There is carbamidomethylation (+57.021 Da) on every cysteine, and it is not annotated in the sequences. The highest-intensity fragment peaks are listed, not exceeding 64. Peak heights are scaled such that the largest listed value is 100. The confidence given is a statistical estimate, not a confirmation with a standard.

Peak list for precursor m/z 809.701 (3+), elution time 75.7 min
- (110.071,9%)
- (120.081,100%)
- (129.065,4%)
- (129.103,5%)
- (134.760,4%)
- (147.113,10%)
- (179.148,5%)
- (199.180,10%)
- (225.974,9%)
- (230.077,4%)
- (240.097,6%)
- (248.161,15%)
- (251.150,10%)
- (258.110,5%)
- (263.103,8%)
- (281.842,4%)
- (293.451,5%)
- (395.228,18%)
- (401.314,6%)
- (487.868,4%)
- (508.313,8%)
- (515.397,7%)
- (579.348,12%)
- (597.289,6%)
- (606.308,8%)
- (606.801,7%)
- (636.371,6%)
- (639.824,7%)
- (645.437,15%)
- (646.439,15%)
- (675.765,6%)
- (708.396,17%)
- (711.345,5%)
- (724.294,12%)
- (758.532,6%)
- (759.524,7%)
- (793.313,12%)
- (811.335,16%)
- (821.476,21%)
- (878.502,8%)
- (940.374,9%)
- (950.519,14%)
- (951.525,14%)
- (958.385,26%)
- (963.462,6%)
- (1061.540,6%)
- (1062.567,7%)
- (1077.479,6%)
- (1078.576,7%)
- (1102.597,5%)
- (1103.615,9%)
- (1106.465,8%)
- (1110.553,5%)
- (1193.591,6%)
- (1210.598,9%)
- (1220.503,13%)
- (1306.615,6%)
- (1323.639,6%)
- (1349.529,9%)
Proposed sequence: LHDAN(deam)GDSFFDEQELEALFTK
Chance of being right: 90%
Lower-ranked matches: none in contention
Mods: deamidation on N5; Intensity explained: 62%; Bonds covered: 14 of 20; Observed mass: 2426.081 Da; Residues the ladder does not order: L1-H2, D3-D7, F10-D11
Annotation: {"H immonium": 110.071, "F immonium": 120.081, "y_1-H2O": 129.103, "y_1": 147.113, "int(EQ-H2O)": 240.097, "y_2": 248.161, "b_2": 251.150, "int(EQ)": 258.110, "int(FD)": 263.103, "y_3": 395.228, "y_4": 508.313, "y_5": 579.348, "y_6": 708.396, "b_7": 724.294, "b_8-H2O": 793.313, "b_8": 811.335, "y_7": 821.476, "b_9-H2O": 940.374, "y_8": 950.519, "y_8 M+1": 951.525, "b_9": 958.385, "y_9-NH3": 1061.540, "y_9": 1078.576, "b_11": 1220.503, "b_12": 1349.529}

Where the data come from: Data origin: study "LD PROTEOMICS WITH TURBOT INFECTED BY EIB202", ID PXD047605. The biological source of the sample is Scophthalmus maximus. Protease for the digest: trypsin. Fragment spectra were generated by HCD and measured on Q Exactive HF.